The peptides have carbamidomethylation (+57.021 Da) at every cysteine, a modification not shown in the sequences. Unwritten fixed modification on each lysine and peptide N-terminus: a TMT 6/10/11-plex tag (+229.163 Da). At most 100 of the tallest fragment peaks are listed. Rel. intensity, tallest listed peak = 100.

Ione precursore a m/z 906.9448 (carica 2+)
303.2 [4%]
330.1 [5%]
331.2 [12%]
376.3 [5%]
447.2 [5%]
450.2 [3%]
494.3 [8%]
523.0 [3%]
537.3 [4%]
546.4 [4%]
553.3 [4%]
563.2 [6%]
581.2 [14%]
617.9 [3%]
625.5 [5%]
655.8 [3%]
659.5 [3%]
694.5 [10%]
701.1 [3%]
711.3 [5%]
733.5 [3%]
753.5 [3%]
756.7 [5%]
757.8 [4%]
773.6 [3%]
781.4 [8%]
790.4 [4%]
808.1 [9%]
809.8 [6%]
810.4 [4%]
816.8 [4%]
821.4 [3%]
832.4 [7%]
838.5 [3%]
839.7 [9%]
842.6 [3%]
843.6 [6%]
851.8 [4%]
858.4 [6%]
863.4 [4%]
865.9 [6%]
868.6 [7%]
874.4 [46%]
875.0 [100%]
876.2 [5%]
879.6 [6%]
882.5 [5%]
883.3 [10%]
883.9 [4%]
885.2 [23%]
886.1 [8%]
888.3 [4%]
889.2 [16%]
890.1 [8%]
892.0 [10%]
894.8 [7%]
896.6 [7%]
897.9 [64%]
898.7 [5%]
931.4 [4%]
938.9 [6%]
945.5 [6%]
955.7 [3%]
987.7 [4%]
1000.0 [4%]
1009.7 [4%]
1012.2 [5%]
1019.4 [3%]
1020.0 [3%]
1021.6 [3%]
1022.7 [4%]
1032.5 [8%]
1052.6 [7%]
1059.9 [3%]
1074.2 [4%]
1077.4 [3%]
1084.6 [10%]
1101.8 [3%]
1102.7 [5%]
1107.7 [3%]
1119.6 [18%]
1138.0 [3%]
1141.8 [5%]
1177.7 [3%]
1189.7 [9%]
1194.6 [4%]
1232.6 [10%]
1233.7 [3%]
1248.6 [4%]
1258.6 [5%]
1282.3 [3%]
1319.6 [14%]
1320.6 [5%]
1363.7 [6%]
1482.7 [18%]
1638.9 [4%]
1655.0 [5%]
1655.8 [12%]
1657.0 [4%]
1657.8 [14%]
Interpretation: TYSLSSSFSSSSSTR
Confidence: 99%
Competing matches: none found
Modifications: only the fixed ones; Elemental formula: C73[13C]4H122N19[15N]O30; Monoisotopic mass: 1811.8740 Da; Intensity explained: 36%; Bond coverage: 12 of 14; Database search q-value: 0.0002; Precursor neutral mass: 1811.875 Da; Residues the ladder does not order: S12-T14
Fragment assignments:
a(1)	303.2
b(1)	331.2
y(4)	450.2
b(2)	494.3
y(5)	537.3
a(3)	553.3
b(3)-H2O	563.2
b(3)	581.2
b(4)	694.5
y(7)	711.3
a(5)	753.5
b(5)	781.4
y(8)	858.4
b(6)	868.6
parent-H2O++	897.9
y(9)	945.5
y(10)	1032.5
b(8)-H2O	1084.6
b(8)	1102.7
y(11)	1119.6
b(9)	1189.7
y(12)	1232.6
y(12) isotope	1233.7
a(10)	1248.6
b(10)-H2O	1258.6
y(13)	1319.6
y(13) isotope	1320.6
b(11)	1363.7
y(14)	1482.7
b(14)	1638.9

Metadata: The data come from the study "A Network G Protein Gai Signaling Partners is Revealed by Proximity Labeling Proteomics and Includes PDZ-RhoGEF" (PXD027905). Material from Homo sapiens was analysed. The digestion used trypsin. Spectra from Orbitrap Fusion, fragmentation method CID. Low-resolution MS/MS; allow 0.5 m/z on fragment masses.